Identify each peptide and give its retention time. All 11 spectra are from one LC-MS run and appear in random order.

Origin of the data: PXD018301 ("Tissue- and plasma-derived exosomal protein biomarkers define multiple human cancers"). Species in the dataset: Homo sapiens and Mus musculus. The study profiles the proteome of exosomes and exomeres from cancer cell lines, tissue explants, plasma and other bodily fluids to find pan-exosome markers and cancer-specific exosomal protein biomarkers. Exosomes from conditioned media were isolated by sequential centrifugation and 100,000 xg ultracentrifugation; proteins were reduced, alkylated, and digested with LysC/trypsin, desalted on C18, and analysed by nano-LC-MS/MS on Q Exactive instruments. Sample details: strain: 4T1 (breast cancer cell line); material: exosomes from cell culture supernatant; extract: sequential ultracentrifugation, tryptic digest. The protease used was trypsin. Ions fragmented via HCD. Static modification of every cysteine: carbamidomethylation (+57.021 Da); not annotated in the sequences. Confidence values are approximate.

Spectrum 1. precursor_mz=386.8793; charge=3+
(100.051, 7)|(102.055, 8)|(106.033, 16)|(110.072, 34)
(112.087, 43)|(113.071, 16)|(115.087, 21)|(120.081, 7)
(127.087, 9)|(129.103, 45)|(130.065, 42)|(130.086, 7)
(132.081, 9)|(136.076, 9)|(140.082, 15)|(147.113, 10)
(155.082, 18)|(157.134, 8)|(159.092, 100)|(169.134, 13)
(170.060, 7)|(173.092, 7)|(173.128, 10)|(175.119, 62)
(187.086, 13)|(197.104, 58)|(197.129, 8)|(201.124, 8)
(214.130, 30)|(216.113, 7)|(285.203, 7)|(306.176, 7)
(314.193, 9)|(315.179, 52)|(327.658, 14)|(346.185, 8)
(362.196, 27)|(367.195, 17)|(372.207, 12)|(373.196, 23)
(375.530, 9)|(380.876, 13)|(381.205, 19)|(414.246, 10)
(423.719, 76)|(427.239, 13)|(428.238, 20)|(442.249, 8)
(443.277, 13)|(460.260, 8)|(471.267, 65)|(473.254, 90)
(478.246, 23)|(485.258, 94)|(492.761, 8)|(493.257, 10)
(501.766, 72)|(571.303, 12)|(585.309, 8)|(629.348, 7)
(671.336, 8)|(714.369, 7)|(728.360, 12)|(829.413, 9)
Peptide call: GRVTGWGNRR (99%)
Ions assigned: 175.119 is y1 +R | 373.196 is y6^2+ | 423.719 is y7^2+ +T | 473.254 is y8^2+ +V | 214.130 is b2 +GR | 414.246 is b4 +VT | 471.267 is b5 +G | 714.369 is b7 +WG | 492.761 is b9^2+ +NR | 314.193 is y2-17 | 428.238 is y3-17 | 485.258 is y4-17 | 671.336 is y5-17 | 728.360 is y6-17 | 829.413 is y7-17 | 197.104 is b2-17 | 285.203 is a3 | 380.876 is precursor-18^3+ | 381.205 is precursor-17^3+ | 173.128 is internal VT-28 | 201.124 is internal VT | 112.087 is imm R-17 | 159.092 is imm W
Elution time: 20.9 minutes

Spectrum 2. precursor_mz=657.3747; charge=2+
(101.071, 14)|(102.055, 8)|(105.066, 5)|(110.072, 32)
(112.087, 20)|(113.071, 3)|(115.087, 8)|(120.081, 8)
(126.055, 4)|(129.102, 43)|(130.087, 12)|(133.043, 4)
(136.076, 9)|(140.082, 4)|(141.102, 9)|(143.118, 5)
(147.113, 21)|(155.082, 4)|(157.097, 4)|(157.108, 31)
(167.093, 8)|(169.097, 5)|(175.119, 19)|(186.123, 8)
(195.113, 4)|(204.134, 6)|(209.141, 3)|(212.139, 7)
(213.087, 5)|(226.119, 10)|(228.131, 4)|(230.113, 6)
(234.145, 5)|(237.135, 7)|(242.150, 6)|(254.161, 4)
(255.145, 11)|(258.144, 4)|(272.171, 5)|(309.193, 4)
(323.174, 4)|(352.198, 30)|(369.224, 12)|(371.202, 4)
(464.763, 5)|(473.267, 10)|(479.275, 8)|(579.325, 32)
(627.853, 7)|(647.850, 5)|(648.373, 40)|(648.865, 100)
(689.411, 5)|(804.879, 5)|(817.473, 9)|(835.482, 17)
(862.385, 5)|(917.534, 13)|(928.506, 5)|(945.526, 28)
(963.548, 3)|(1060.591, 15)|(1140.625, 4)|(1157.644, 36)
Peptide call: RPPQPIQQPPR (99%)
Ions assigned: 175.119 is y1 +R | 272.171 is y2 +P | 369.224 is y3 +P | 835.482 is y7 | 1060.591 is y9 +PQ | 1157.644 is y10 +P | 579.325 is y10^2+ | 254.161 is b2 +RP | 479.275 is b4 +PQ | 689.411 is b6 +PI | 817.473 is b7 +Q | 945.526 is b8 +Q | 473.267 is b8^2+ | 157.108 is y1-18 | 255.145 is y2-17 | 352.198 is y3-17 | 1140.625 is y10-17 | 237.135 is b2-17 | 928.506 is b8-17 | 917.534 is a8 | 648.373 is precursor-18^2+ | 648.865 is precursor-17^2+ | 195.113 is internal PP | 226.119 is internal PQ | 242.150 is internal IQ | 323.174 is internal PPQ | 101.071 is imm Q | 112.087 is imm R-17
Elution time: 21.6 minutes

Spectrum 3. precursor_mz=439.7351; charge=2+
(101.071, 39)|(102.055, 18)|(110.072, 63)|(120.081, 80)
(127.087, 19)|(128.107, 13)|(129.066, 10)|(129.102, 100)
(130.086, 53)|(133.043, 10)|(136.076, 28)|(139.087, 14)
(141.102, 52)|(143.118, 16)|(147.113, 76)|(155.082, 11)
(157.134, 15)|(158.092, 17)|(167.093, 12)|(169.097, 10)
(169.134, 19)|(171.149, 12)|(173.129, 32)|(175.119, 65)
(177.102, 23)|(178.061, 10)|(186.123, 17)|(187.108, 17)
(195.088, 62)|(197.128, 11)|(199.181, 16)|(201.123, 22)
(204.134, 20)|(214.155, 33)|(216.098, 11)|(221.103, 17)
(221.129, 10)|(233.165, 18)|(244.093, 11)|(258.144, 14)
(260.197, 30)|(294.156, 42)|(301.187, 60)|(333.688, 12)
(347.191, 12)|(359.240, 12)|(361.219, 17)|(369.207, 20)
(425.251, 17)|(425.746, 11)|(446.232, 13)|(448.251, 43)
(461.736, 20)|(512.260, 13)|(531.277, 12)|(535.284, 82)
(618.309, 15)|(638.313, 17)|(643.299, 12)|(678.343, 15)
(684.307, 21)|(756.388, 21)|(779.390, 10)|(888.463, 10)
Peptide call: VTFTEPGK (99%)
Ions assigned: 147.113 is y1 +K | 204.134 is y2 +G | 301.187 is y3 +P | 531.277 is y5 +TE | 678.343 is y6 +F | 779.390 is y7 +T | 201.123 is b2 +VT | 129.102 is y1-18 | 130.086 is y1-17 | 186.123 is y2-18 | 187.108 is y2-17 | 173.129 is a2 | 102.055 is imm E | 120.081 is imm F
Elution time: 24.6 minutes

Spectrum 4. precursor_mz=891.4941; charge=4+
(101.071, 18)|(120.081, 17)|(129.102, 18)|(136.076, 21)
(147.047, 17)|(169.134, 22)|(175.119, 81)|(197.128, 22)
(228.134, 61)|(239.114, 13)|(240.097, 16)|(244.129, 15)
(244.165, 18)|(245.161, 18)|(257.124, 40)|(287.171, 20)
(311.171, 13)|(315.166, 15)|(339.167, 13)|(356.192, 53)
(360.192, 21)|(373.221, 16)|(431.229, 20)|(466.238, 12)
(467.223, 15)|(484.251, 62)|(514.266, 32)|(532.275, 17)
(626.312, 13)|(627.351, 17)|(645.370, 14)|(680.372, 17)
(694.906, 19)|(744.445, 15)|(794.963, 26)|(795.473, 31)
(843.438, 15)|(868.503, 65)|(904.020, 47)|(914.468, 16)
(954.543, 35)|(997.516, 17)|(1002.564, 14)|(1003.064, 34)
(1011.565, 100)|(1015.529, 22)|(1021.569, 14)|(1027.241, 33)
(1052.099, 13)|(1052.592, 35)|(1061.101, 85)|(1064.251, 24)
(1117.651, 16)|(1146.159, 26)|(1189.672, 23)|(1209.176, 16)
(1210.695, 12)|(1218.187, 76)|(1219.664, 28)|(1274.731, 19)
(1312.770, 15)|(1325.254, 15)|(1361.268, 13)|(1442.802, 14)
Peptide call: AGVQQPVYATIGSGIVNTAFTVVSLFVVERAGRR (99%)
Ions assigned: 175.119 is y1 +R | 645.370 is y11^2+ | 694.906 is y12^2+ +V | 744.445 is y13^2+ +V | 794.963 is y14^2+ +T | 868.503 is y15^2+ +F | 904.020 is y16^2+ +A | 954.543 is y17^2+ +T | 1011.565 is y18^2+ +N | 1061.101 is y19^2+ +V | 1117.651 is y20^2+ +I | 1146.159 is y21^2+ +G | 1189.672 is y22^2+ +S | 1218.187 is y23^2+ +G | 1274.731 is y24^2+ +I | 1325.254 is y25^2+ +T | 1027.241 is y29^3+ | 228.134 is b3 +AGV | 356.192 is b4 +Q | 484.251 is b5 +Q | 680.372 is b7 +PV | 843.438 is b8 +Y | 914.468 is b9 +A | 1015.529 is b10 +T | 1002.564 is y18-18^2+ | 1003.064 is y18-17^2+ | 1052.099 is y19-18^2+ | 1052.592 is y19-17^2+ | 1209.176 is y23-18^2+ | 339.167 is b4-17 | 466.238 is b5-18 | 467.223 is b5-17 | 997.516 is b10-18 | 101.071 is a2 | 169.134 is internal PV-28 | 197.128 is internal PV | 257.124 is internal QQ | 315.166 is internal VNT | 360.192 is internal PVY | 431.229 is internal PVYA | 532.275 is internal PVYAT | 120.081 is imm F | 136.076 is imm Y
Elution time: 114.9 minutes

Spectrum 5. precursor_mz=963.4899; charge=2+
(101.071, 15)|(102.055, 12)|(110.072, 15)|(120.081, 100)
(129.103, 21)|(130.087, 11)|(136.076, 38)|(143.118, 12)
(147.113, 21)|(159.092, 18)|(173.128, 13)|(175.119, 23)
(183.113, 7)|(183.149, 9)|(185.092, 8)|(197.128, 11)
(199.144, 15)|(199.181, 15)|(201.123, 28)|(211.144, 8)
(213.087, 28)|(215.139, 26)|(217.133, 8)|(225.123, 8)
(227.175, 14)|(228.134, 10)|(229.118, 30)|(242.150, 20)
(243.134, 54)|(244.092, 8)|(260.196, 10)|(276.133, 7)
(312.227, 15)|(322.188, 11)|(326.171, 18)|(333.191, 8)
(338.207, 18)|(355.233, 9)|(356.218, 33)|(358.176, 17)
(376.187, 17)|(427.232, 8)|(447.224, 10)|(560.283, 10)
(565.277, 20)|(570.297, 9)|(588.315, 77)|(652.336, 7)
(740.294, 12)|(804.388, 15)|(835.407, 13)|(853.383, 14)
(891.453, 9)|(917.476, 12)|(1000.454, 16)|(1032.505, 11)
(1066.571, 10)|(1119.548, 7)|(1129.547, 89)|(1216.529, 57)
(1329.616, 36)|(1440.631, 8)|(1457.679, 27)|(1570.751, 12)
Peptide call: ELLLQLSEFLCEEFR (99%)
Ions assigned: 175.119 is y1 +R | 322.188 is y2 +F | 740.294 is y5 +CEE | 853.383 is y6 +L | 1000.454 is y7 +F | 1216.529 is y9 +SE | 1329.616 is y10 +L | 1457.679 is y11 +Q | 1570.751 is y12 +L | 243.134 is b2 +EL | 356.218 is b3 +L | 1440.631 is y11-17 | 225.123 is b2-18 | 338.207 is b3-18 | 102.055 is a1 | 215.139 is a2 | 355.233 is internal LLQ | 101.071 is imm Q | 120.081 is imm F
Elution time: 105.4 minutes

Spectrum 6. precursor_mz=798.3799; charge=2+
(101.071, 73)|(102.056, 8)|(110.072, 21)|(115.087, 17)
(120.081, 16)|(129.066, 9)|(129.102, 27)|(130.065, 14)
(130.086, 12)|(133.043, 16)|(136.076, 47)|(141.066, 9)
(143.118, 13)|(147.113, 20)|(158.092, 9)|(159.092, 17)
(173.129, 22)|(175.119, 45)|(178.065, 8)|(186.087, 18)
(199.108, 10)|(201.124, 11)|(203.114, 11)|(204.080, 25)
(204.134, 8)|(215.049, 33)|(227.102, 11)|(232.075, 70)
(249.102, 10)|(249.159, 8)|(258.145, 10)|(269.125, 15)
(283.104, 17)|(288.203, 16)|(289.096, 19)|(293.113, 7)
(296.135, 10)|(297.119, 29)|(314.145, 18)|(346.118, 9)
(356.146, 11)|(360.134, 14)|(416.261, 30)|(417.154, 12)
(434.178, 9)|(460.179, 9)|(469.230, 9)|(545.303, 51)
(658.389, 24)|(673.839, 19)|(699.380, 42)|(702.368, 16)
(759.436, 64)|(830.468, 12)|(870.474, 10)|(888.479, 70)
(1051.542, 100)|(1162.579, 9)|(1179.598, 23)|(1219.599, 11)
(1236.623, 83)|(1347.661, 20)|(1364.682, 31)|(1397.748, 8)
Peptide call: ACQGQYETIEQLR (99%)
Ions assigned: 175.119 is y1 +R | 288.203 is y2 +L | 416.261 is y3 +Q | 545.303 is y4 +E | 658.389 is y5 +I | 759.436 is y6 +T | 888.479 is y7 +E | 1051.542 is y8 +Y | 1179.598 is y9 +Q | 1236.623 is y10 +G | 1364.682 is y11 +Q | 232.075 is b2 +AC | 360.134 is b3 +Q | 417.154 is b4 +G | 158.092 is y1-17 | 870.474 is y7-18 | 1162.579 is y9-17 | 1219.599 is y10-17 | 1347.661 is y11-17 | 673.839 is y11-18^2+ | 204.080 is a2 | 186.087 is internal QG | 289.096 is internal CQ | 293.113 is internal YE | 314.145 is internal QGQ | 346.118 is internal CQG | 101.071 is imm Q | 102.056 is imm E | 133.043 is imm C(cam) | 136.076 is imm Y
Elution time: 36.0 minutes

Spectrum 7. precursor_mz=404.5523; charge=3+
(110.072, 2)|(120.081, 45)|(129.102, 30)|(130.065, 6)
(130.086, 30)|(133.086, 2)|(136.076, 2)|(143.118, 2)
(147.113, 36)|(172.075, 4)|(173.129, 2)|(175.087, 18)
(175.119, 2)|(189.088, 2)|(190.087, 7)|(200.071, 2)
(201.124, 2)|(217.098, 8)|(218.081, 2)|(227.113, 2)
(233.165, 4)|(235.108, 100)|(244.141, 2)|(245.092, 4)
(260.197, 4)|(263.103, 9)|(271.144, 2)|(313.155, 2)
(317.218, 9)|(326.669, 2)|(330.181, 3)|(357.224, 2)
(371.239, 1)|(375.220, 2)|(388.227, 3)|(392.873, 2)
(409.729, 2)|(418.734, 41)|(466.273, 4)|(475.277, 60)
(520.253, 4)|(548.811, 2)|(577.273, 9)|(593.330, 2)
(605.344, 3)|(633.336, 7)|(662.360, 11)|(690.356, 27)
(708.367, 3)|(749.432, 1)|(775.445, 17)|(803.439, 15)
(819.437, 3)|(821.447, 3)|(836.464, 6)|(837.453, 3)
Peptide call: DFISRFEGLK (99%)
Ions assigned: 147.113 is y1 +K | 260.197 is y2 +L | 317.218 is y3 +G | 593.330 is y5 +FE | 749.432 is y6 +R | 375.220 is y6^2+ | 836.464 is y7 +S | 418.734 is y7^2+ | 475.277 is y8^2+ +I | 548.811 is y9^2+ +F | 263.103 is b2 +DF | 129.102 is y1-18 | 130.086 is y1-17 | 819.437 is y7-17 | 409.729 is y7-18^2+ | 466.273 is y8-18^2+ | 245.092 is b2-18 | 235.108 is a2 | 173.129 is internal IS-28 | 201.124 is internal IS | 244.141 is internal SR | 357.224 is internal ISR | 520.253 is internal SRFE | 120.081 is imm F
Elution time: 53.3 minutes

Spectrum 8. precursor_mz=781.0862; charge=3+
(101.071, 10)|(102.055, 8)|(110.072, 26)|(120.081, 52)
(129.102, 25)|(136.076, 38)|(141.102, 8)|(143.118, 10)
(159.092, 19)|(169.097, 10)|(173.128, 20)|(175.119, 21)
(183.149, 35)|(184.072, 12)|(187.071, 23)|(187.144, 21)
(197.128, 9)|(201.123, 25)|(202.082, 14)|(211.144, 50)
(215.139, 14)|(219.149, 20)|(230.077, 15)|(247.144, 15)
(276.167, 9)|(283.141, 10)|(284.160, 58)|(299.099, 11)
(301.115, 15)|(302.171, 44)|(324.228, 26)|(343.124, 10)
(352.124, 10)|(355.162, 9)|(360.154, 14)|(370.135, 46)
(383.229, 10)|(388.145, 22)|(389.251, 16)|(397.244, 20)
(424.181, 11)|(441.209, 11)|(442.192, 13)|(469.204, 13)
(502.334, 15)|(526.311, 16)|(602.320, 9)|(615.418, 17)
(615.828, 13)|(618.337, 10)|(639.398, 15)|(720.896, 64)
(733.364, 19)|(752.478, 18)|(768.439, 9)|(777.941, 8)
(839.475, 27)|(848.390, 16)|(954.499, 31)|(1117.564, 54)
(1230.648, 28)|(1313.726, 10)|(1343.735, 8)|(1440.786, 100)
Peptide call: ADNSVSLTIPLLYDAELHLTR (99%)
Ions assigned: 175.119 is y1 +R | 276.167 is y2 +T | 389.251 is y3 +L | 526.311 is y4 +H | 639.398 is y5 +L | 768.439 is y6 +E | 839.475 is y7 +A | 954.499 is y8 +D | 1117.564 is y9 +Y | 1230.648 is y10 +L | 615.828 is y10^2+ | 1343.735 is y11 +L | 1440.786 is y12 +P | 720.896 is y12^2+ | 187.071 is b2 +AD | 301.115 is b3 +N | 388.145 is b4 +S | 370.135 is b4-18 | 469.204 is b5-18 | 360.154 is a4 | 173.128 is internal SL-28 | 183.149 is internal IP-28 | 184.072 is internal NS-18 | 187.144 is internal LT-28 | 197.128 is internal LT-18 | 201.123 is internal SL | 202.082 is internal NS | 211.144 is internal IP | 215.139 is internal LT | 230.077 is internal DN | 284.160 is internal SLT-18 | 302.171 is internal SLT | 324.228 is internal IPL | 602.320 is internal PLLYD | 102.055 is imm E | 110.072 is imm H | 136.076 is imm Y
Elution time: 80.8 minutes

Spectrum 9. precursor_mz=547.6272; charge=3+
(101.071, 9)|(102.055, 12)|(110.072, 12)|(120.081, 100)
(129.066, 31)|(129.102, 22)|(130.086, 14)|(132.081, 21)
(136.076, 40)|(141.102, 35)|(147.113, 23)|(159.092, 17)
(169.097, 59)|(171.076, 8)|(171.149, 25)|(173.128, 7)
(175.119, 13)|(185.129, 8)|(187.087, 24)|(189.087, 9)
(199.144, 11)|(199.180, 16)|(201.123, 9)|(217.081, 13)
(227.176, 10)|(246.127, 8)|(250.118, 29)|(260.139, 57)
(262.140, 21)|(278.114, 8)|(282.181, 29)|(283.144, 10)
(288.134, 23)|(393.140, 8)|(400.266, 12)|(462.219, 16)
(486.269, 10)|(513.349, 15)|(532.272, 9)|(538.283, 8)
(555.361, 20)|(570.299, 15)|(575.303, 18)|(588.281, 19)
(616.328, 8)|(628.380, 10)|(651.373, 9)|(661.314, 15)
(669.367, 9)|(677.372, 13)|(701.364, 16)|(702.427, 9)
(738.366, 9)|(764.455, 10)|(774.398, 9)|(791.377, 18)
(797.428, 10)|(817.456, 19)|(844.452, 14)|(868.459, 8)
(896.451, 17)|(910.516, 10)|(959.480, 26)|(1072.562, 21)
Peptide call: TWPAIIDTDDLPRK (99%)
Ions assigned: 147.113 is y1 +K | 400.266 is y3 +PR | 513.349 is y4 +L | 628.380 is y5 +D | 844.452 is y7 +TD | 959.480 is y8 +D | 1072.562 is y9 +I | 677.372 is y12^2+ +PAI | 288.134 is b2 +TW | 129.102 is y1-18 | 130.086 is y1-17 | 260.139 is a2 | 282.181 is internal PAI | 159.092 is imm W
Elution time: 50.9 minutes

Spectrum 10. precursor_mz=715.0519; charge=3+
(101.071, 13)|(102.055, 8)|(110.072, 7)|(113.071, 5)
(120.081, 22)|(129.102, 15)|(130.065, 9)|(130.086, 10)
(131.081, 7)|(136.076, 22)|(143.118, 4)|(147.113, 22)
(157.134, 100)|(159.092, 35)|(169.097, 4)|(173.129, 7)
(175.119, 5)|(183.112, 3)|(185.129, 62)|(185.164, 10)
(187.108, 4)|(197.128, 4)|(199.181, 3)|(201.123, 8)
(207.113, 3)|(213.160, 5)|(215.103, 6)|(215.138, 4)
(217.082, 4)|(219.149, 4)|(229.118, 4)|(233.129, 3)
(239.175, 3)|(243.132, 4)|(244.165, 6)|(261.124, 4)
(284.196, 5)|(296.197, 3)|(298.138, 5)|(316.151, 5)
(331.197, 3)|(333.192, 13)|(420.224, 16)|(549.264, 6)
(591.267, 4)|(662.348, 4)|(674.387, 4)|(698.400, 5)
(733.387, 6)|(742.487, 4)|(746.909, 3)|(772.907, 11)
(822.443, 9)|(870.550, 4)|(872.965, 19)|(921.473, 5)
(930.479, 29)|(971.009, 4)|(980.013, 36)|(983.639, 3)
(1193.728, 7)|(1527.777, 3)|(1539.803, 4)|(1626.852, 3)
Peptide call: AIVDTVDNLLRAEALESWK (99%)
Ions assigned: 147.113 is y1 +K | 333.192 is y2 +W | 420.224 is y3 +S | 549.264 is y4 +E | 662.348 is y5 +L | 733.387 is y6 +A | 772.907 is y13^2+ | 822.443 is y14^2+ +V | 872.965 is y15^2+ +T | 930.479 is y16^2+ +D | 980.013 is y17^2+ +V | 185.129 is b2 +AI | 284.196 is b3 +V | 129.102 is y1-18 | 130.086 is y1-17 | 1527.777 is y13-17 | 1626.852 is y14-17 | 921.473 is y16-18^2+ | 971.009 is y17-18^2+ | 157.134 is a2 | 173.129 is internal TV-28 | 183.112 is internal TV-18 | 185.164 is internal IV-28 | 187.108 is internal VD-28 | 201.123 is internal TV | 213.160 is internal IV | 215.103 is internal VD | 215.138 is internal LE-28 | 217.082 is internal DT | 243.132 is internal LE | 298.138 is internal VDT-18 | 316.151 is internal VDT | 102.055 is imm E | 159.092 is imm W
Elution time: 80.9 minutes

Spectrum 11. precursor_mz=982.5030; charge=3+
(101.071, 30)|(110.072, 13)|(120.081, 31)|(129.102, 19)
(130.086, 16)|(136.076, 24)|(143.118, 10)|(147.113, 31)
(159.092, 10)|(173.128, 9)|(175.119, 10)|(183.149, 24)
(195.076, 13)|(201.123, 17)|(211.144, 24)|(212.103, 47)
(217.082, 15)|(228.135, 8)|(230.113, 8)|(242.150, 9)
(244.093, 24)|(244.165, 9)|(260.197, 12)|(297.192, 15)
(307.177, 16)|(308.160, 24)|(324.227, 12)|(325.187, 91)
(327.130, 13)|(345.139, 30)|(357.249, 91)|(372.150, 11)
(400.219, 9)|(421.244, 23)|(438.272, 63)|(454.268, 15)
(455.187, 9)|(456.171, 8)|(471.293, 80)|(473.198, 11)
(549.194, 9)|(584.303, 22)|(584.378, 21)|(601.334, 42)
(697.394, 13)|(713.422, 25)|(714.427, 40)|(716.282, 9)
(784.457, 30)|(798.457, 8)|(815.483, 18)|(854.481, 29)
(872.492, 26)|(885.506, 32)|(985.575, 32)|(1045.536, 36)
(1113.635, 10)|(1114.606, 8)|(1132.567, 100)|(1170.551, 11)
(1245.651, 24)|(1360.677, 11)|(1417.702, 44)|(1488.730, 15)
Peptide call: NPLLYLTGIQTDQAGDISCTAEINPLK (99%)
Ions assigned: 147.113 is y1 +K | 260.197 is y2 +L | 357.249 is y3 +P | 471.293 is y4 +N | 584.378 is y5 +I | 713.422 is y6 +E | 784.457 is y7 +A | 885.506 is y8 +T | 1045.536 is y9 +C | 1132.567 is y10 +S | 1245.651 is y11 +I | 1360.677 is y12 +D | 1417.702 is y13 +G | 1488.730 is y14 +A | 212.103 is b2 +NP | 325.187 is b3 +L | 438.272 is b4 +L | 601.334 is b5 +Y | 872.492 is b8 +LTG | 985.575 is b9 +I | 1113.635 is b10 +Q | 129.102 is y1-18 | 130.086 is y1-17 | 454.268 is y4-17 | 195.076 is b2-17 | 307.177 is b3-18 | 308.160 is b3-17 | 421.244 is b4-17 | 584.303 is b5-17 | 697.394 is b6-17 | 854.481 is b8-18 | 297.192 is a3 | 173.128 is internal IS-28 | 183.149 is internal PL-28 | 201.123 is internal IS | 211.144 is internal PL | 217.082 is internal TD | 228.135 is internal IN | 230.113 is internal QT | 242.150 is internal IQ | 244.093 is internal DQ | 324.227 is internal PLL | 327.130 is internal QTD-18 | 345.139 is internal QTD | 372.150 is internal DQAG | 400.219 is internal TGIQ | 473.198 is internal QTDQ | 101.071 is imm Q | 136.076 is imm Y
Elution time: 75.2 minutes